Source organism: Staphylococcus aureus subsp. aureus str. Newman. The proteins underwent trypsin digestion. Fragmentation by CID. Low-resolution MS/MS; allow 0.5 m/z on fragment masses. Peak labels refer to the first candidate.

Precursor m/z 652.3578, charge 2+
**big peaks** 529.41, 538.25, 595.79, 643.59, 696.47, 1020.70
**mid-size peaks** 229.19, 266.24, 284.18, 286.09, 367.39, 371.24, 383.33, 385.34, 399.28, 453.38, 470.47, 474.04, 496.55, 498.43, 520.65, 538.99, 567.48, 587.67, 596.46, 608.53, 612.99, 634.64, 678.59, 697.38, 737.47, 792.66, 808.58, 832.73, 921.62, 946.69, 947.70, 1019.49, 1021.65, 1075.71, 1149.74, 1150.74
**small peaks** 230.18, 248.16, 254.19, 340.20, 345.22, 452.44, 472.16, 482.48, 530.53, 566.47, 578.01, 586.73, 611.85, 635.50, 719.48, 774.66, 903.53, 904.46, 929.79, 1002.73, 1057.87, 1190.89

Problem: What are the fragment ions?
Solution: {"y3 +VEK(+8)": 383.33, "y4 +L": 496.55, "y5 +A": 567.48, "y6 +E": 696.47, "y7 +K(+8)": 832.73, "y8 +N": 946.69, "y8 2+": 474.04, "y9 +E": 1075.71, "y9 2+": 538.25, "y10 +D": 1190.89, "y10 2+": 595.79, "b2 +LD": 229.19, "b5 +ENK(+8)": 608.53, "b6 +E": 737.47, "b7 +A": 808.58, "b8 +L": 921.62, "b9 +V": 1020.70, "b10 +E": 1149.74, "y2-H2O": 266.24, "y6-H2O": 678.59, "y9-H2O": 1057.87, "y9-H2O 2+": 529.41, "b3-H2O": 340.20, "b6-H2O": 719.48, "b8-H2O": 903.53, "b9-H2O": 1002.73, "p-H2O 2+": 643.59, "y6 M+1": 697.38, "y8 M+1": 947.70, "b9 M+1": 1021.65, "b10 M+1": 1150.74}

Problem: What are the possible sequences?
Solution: LDENK(+8)EALVEK(+8)
Probability correct: 99%

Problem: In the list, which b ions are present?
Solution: b2, b5, b6, b7, b8, b9 and b10.

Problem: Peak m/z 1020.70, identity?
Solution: m/z 1020.70 is b9: the first 9 residues (LDENKEALV), charge 1+.

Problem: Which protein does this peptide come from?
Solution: 6-phosphogluconate dehydrogenase, decarboxylating (gnd, Q931R3), residues 241 to 251.